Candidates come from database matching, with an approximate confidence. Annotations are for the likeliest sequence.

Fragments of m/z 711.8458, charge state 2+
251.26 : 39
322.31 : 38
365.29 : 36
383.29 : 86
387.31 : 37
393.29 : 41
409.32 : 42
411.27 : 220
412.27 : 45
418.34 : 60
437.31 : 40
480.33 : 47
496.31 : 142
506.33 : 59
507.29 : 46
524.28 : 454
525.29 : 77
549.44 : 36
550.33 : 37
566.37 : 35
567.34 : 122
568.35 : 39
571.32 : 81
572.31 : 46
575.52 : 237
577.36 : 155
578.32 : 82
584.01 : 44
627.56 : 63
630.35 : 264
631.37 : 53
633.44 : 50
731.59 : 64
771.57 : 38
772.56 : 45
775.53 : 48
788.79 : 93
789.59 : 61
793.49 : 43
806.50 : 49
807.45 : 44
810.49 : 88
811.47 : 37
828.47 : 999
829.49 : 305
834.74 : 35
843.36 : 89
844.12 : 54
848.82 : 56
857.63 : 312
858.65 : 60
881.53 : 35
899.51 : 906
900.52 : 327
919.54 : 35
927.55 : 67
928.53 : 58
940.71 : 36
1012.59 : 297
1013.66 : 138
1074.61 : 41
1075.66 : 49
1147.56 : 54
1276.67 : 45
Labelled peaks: 630.35 y5, 828.47 y7 +PT, 899.51 y8 +A, 1012.59 y9 +L, 575.52 y10++ +H, 411.27 b4, 524.28 b5 +L, 793.49 b8 +APT, 1147.56 b11 +PQE, 1276.67 b12 +E, 387.31 y3-H2O, 810.49 y7-H2O, 881.53 y8-H2O, 393.29 b4-H2O, 506.33 b5-H2O, 577.36 b6-H2O, 775.53 b8-H2O, 383.29 a4, 496.31 a5, 567.34 a6, 412.27 b4 isotope, 525.29 b5 isotope, 631.37 y5 isotope, 829.49 y7 isotope, 900.52 y8 isotope, 1013.66 y9 isotope
Top candidate: DSAHLAPTPQEEK, probability 99%
Chemical formula: C60H95N17O23 | Calculated mass: 1421.6787 Da | Precursor error: -1.1 ppm | Intensity explained: 71% | Backbone bonds with an ion: 7 of 12 | From protein: DUF3750 domain-containing protein (B9G79_14680, A0A1Z3NB75) | Position in protein: 28-40 | Order not fixed by the main ion series: D1-A3, P7-T8, P9-E11

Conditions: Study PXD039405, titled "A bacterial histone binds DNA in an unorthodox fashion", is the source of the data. Proteins were proteolysed with trypsin. Ions fragmented via CID. Low-resolution MS/MS; allow 0.5 m/z on fragment masses.